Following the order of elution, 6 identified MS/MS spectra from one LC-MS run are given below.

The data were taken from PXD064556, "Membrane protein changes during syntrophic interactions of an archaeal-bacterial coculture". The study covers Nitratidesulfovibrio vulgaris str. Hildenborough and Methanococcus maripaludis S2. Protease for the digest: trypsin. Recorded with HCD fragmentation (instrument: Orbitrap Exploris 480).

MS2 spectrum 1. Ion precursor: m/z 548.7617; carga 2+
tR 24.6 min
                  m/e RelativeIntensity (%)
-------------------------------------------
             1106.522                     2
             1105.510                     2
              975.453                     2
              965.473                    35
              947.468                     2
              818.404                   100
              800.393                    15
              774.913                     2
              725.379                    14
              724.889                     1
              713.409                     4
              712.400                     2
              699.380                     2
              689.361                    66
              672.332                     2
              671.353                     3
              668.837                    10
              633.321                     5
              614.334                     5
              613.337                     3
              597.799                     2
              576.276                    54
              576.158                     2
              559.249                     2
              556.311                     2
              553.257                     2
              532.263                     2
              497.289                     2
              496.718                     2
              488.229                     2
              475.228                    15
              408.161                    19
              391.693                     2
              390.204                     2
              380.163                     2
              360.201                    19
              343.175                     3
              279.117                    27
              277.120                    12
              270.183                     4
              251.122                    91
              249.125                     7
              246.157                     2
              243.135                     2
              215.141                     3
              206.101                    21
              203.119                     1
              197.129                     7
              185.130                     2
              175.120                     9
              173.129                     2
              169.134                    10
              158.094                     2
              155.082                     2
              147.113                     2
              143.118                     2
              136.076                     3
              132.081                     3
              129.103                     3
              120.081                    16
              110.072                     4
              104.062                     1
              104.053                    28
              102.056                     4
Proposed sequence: MFELTDNAR, 99%
Precursor neutral mass: 1095.509 Da
Residues whose order the peaks leave open: none
Fragment matches: 175.120 = y1; 246.157 = y2; 360.201 = y3; 475.228 = y4; 576.276 = y5; 689.361 = y6; 818.404 = y7; 965.473 = y8; 279.117 = b2; 408.161 = b3; 158.094 = y1-NH3; 343.175 = y3-NH3; 559.249 = y5-NH3; 671.353 = y6-H2O; 672.332 = y6-NH3; 800.393 = y7-H2O; 947.468 = y8-H2O; 251.122 = a2; 380.163 = a3; 197.129 = internal LT-H2O; 215.141 = internal LT; 243.135 = internal EL; 249.125 = internal FE-CO; 277.120 = internal FE; 390.204 = internal FEL; 102.056 = Imm-E; 104.053 = Imm-M; 120.081 = Imm-F
Likely also present: GVLLVGPPGTGK/2 at m/z 547.84, with 147.113 = y1; 270.183 = b3; 556.311 = y6; 613.337 = y7; 712.400 = y8

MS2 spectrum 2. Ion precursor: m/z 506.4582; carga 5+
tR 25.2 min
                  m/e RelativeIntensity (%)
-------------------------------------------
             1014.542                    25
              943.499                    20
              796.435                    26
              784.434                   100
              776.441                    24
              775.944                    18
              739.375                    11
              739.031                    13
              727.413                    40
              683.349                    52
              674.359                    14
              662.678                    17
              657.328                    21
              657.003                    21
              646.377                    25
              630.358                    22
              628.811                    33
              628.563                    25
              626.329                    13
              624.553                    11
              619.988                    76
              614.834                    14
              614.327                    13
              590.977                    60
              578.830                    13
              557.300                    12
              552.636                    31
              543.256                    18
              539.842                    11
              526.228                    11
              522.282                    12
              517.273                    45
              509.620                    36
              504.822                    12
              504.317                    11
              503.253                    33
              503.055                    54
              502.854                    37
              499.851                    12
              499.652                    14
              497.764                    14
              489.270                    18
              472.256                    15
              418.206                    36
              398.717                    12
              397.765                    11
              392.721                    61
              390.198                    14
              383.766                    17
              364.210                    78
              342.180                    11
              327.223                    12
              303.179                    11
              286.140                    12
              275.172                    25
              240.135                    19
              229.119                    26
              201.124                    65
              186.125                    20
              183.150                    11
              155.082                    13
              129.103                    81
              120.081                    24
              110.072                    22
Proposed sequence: QGKNDQSDEVRDLLERDNQLR, 90%
Precursor neutral mass: 2527.255 Da
Residues whose order the peaks leave open: Q1-K3, N4-D5, V10-D12, L14-R21
Fragment matches: 522.282 = y8^2; 578.830 = y9^2; 509.620 = y12^3; 552.636 = y13^3; 590.977 = y14^3; 619.988 = y15^3; 662.678 = y16^3; 739.031 = y18^3; 543.256 = b5; 526.228 = b5-NH3; 502.854 = precursor-H2O^5; 503.055 = precursor-NH3^5; 503.253 = precursor-NH3^5 M+1
Likely also present: DLGPLVDGAR/2 at m/z 506.78, with 229.119 = b2; 286.140 = b3; 303.179 = y3; 418.206 = y4; 517.273 = y5; 630.358 = y6; 727.413 = y7; 784.434 = y8

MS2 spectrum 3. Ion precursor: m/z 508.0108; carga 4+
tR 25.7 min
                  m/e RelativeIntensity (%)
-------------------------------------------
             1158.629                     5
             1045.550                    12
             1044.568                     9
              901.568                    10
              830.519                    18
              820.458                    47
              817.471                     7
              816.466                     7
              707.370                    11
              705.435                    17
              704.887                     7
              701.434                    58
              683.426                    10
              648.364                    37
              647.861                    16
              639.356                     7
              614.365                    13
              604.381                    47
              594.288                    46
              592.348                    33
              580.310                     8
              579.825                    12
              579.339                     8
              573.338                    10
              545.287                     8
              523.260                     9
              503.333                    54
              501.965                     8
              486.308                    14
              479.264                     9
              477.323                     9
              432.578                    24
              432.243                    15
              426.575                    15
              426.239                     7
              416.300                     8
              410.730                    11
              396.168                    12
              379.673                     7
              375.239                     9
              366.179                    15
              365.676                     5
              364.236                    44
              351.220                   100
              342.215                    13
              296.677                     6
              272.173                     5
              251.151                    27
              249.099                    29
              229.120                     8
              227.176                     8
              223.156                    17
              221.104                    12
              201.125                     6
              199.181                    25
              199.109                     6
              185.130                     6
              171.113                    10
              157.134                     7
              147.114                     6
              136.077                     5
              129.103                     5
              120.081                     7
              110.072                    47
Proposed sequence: [-17.0265]-QHFPQHLIGYSDHTLPR, 90%
Precursor neutral mass: 2028.014 Da
Residues whose order the peaks leave open: Q1-H2, P4-H6, G9-H13, T14-L15, P16-R17
Fragment matches: 272.173 = y2; 486.308 = y4; 523.260 = y9^2; 545.287 = y14^3; 249.099 = b2; 396.168 = b3; 379.673 = b6^2; 594.288 = b10-NH3^2; 221.104 = a2; 110.072 = Imm-H; 120.081 = Imm-F; 136.077 = Imm-Y

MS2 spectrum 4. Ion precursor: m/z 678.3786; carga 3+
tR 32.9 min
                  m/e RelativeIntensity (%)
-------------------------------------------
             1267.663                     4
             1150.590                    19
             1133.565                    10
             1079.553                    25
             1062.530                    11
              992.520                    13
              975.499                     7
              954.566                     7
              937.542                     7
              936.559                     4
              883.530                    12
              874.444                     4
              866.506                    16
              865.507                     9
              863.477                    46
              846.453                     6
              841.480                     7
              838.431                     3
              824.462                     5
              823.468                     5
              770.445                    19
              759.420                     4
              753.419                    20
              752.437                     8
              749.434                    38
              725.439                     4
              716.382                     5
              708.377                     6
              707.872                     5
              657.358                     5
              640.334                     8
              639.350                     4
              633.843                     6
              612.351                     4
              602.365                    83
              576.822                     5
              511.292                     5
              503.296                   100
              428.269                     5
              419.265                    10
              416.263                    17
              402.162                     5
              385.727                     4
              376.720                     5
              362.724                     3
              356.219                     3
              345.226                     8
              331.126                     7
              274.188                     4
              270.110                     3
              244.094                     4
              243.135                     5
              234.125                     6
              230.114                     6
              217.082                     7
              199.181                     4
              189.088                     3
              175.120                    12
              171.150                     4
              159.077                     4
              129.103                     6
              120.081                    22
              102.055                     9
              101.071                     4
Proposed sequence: QTGKLELIASENFVSAAVR, 99%
Precursor neutral mass: 2032.114 Da
Residues whose order the peaks leave open: Q1-T2, G3-E6
Fragment matches: 175.120 = y1; 274.188 = y2; 345.226 = y3; 416.263 = y4; 503.296 = y5; 602.365 = y6; 749.434 = y7; 863.477 = y8; 992.520 = y9; 1079.553 = y10; 1150.590 = y11; 230.114 = b2; 657.358 = b6; 770.445 = b7; 385.727 = b7^2; 883.530 = b8; 954.566 = b9; 716.382 = b13^2; 846.453 = y8-NH3; 975.499 = y9-NH3; 1062.530 = y10-NH3; 1133.565 = y11-NH3; 270.110 = b3-NH3; 511.292 = b5-NH3; 639.350 = b6-H2O; 640.334 = b6-NH3; 752.437 = b7-H2O; 753.419 = b7-NH3; 376.720 = b7-H2O^2; 866.506 = b8-NH3; 936.559 = b9-H2O; 937.542 = b9-NH3; 576.822 = b11-H2O^2; 1267.663 = b12-NH3; 633.843 = b12-H2O^2; 707.872 = b13-NH3^2; 101.071 = a1; 159.077 = internal TG; 189.088 = internal SE-CO; 217.082 = internal SE; 243.135 = internal LE; 244.094 = internal EN; 331.126 = internal SEN; 356.219 = internal LEL; 402.162 = internal ASEN; 102.055 = Imm-E; 120.081 = Imm-F; 708.377 = b13-NH3^2 M+1

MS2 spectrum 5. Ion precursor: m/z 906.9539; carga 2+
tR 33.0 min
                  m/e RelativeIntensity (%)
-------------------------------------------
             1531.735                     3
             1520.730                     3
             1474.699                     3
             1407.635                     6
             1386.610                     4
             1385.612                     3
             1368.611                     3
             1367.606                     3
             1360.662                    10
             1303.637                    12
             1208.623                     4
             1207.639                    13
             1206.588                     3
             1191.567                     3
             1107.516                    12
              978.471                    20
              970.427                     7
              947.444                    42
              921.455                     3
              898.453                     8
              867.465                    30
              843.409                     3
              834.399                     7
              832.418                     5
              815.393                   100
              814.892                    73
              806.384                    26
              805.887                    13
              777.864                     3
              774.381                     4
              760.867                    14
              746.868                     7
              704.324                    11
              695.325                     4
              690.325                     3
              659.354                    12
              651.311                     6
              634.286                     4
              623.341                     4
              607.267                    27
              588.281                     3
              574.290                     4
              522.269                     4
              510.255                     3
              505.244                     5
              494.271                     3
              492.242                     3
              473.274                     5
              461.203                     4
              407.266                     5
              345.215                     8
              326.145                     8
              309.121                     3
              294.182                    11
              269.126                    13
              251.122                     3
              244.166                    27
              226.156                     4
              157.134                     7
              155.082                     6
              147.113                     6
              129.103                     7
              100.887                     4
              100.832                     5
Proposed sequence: ALPGNGPVEGFDWGATPK, 99%
Precursor neutral mass: 1811.893 Da
Residues whose order the peaks leave open: A1-L2, G14-A15
Fragment matches: 147.113 = y1; 244.166 = y2; 345.215 = y3; 473.274 = y5; 659.354 = y6; 774.381 = y7; 921.455 = y8; 978.471 = y9; 1107.516 = y10; 1206.588 = y11; 1303.637 = y12; 1360.662 = y13; 1474.699 = y14; 1531.735 = y15; 814.892 = y16^2; 129.103 = y1-H2O; 226.156 = y2-H2O; 805.887 = y16-H2O^2; 806.384 = y16-NH3^2; 157.134 = a2; 269.126 = internal PGN; 326.145 = internal PGNG; 522.269 = internal PGNGPV; 815.393 = y16^2 M+1

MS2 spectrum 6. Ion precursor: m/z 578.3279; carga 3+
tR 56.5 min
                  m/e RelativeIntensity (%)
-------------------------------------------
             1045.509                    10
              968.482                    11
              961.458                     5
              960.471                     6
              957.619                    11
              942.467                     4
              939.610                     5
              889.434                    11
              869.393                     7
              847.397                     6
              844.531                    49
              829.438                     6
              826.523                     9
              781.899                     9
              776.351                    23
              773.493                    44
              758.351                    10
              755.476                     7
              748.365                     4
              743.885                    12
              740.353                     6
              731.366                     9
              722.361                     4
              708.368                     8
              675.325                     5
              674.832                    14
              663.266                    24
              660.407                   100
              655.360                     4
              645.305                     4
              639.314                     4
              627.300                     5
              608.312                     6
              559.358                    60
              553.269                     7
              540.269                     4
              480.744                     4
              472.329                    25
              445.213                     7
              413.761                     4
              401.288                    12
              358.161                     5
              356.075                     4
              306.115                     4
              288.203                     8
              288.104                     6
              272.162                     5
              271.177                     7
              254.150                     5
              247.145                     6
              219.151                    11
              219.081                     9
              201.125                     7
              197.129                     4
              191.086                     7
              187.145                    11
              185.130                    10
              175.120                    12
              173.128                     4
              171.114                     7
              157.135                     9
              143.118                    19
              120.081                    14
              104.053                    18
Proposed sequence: MSSLEDILALTSALIR, 99%
Precursor neutral mass: 1731.962 Da
Residues whose order the peaks leave open: M1-S2, L4-D6
Fragment matches: 175.120 = y1; 288.203 = y2; 401.288 = y3; 472.329 = y4; 559.358 = y5; 660.407 = y6; 773.493 = y7; 844.531 = y8; 957.619 = y9; 219.081 = b2; 306.115 = b3; 663.266 = b6; 776.351 = b7; 889.434 = b8; 960.471 = b9; 271.177 = y2-NH3; 755.476 = y7-H2O; 826.523 = y8-H2O; 413.761 = y8-H2O^2; 939.610 = y9-H2O; 288.104 = b3-H2O; 758.351 = b7-H2O; 942.467 = b9-H2O; 191.086 = a2; 157.135 = internal LA-CO; 173.128 = internal SL-CO; 185.130 = internal LA; 201.125 = internal SL; 254.150 = internal SAL-H2O; 272.162 = internal SAL; 358.161 = internal LED; 104.053 = Imm-M